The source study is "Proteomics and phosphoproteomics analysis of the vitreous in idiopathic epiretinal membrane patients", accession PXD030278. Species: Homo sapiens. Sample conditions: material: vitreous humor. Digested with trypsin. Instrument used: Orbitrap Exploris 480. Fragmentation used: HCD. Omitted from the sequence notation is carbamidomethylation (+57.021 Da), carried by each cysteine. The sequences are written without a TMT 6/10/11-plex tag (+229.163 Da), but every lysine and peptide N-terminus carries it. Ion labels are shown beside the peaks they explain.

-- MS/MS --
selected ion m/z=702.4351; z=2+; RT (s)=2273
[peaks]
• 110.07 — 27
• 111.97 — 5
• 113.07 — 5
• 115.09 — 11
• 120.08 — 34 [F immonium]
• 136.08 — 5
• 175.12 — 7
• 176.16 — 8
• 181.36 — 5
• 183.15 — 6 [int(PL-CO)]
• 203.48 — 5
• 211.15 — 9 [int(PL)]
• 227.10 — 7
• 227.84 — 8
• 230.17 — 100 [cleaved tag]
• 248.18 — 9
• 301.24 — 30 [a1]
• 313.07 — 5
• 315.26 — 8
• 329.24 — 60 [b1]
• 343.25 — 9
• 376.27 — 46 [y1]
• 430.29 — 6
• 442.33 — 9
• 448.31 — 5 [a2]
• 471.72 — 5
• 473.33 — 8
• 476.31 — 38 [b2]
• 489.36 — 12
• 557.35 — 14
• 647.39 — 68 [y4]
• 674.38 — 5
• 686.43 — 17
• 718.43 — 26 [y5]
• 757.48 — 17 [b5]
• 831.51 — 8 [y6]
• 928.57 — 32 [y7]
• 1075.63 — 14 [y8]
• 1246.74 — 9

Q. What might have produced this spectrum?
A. VFPLAPSSK 0.99

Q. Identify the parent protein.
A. Immunoglobulin gamma-1 heavy chain (P0DOX5), residues 127 to 135; it is shared, with other genes numbering 1.

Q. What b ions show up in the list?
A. b1, b2 and b5.